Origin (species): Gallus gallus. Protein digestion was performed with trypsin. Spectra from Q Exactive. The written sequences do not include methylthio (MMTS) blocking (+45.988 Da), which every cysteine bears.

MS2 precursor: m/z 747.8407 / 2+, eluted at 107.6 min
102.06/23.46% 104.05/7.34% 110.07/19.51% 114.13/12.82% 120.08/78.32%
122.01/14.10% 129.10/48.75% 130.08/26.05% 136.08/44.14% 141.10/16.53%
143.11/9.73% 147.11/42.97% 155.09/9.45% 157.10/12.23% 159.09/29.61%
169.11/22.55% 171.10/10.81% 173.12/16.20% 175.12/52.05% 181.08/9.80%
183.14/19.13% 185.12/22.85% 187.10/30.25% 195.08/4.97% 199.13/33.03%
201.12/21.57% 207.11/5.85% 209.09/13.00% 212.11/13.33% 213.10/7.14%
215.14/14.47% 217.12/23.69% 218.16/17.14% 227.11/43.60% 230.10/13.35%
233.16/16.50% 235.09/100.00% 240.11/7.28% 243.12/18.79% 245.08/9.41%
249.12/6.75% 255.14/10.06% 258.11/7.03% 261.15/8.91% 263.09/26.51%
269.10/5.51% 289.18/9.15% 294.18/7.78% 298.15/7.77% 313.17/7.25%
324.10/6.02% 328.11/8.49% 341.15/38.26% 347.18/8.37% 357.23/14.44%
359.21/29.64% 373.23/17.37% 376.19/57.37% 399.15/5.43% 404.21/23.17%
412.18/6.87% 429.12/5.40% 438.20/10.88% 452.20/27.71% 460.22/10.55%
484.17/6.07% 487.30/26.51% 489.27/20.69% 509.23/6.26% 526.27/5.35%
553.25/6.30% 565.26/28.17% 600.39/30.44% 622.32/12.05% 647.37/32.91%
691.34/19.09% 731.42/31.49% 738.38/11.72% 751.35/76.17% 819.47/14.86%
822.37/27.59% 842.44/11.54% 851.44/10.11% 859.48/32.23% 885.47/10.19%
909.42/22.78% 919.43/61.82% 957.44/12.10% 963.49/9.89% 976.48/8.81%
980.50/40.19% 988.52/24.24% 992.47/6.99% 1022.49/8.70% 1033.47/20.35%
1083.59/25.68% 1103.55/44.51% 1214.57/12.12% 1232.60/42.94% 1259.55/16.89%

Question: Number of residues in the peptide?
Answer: It has 12 residues.

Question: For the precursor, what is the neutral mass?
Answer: The calculation (m/z − 1.00728) × 2 returns 1493.667 Da.

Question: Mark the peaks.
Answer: {"y1": 175.12, "y4": 487.30, "y5": 600.39, "y6": 731.42, "y7": 859.48, "y8": 988.52, "y9": 1103.55, "y10": 1232.60, "b2": 263.09, "b2-H2O": 245.08, "a1": 122.01, "a2": 235.09, "immonium E": 102.06, "immonium M": 104.05}

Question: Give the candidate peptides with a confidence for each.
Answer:
1) CLEDEQMLQAIR (near certain, 99%)
Looks chimeric with: KTPPNEALEPENPAWICQR (3+), giving y4 565.26, b7 738.38, y6 822.37, y7 919.43, b9 980.50, y8 1033.47